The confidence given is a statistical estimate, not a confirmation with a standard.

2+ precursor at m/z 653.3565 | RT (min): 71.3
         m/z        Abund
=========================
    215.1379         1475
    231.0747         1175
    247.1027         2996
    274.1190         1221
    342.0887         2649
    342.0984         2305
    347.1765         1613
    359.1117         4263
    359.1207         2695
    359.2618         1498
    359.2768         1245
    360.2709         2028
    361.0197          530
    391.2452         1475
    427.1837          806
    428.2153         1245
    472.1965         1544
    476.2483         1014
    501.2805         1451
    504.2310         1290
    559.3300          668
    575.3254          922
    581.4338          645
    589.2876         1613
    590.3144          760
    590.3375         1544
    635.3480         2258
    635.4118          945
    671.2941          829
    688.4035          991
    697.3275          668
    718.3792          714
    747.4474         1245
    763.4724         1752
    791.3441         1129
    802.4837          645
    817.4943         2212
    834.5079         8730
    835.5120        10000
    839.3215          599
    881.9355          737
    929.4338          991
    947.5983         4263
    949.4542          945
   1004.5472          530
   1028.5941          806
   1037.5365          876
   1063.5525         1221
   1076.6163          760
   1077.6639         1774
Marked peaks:
mz,ion
342.09,b3-NH3
359.12,b3
359.26,y3
428.22,int NEIA
472.20,b4
476.25,int IAQY
635.41,y5
671.29,b6
763.47,y6
817.49,y7-NH3
834.51,y7
929.43,b8-H2O
947.60,y8
1076.62,y9
Likeliest peptide: DNEIAQYILVK
Estimated confidence: 99%
Also possible: n/a
Modifications: none
Calculated mass: 1304.6976 Da
Source protein: Cytochrome P450 (SAMN05444388_101272, A0A1M5G6D7)
Protein positions: 59-69
Organism: Flavobacterium johnsoniae
Residues whose order the peaks leave open: D1-N2, Y7-I8, L9-K11

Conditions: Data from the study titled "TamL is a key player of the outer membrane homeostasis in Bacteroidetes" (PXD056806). The analysed material came from Flavobacterium johnsoniae. Sample details: medium: CYE medium. The digest was prepared with trypsin. Analysis was carried out on timsTOF Pro.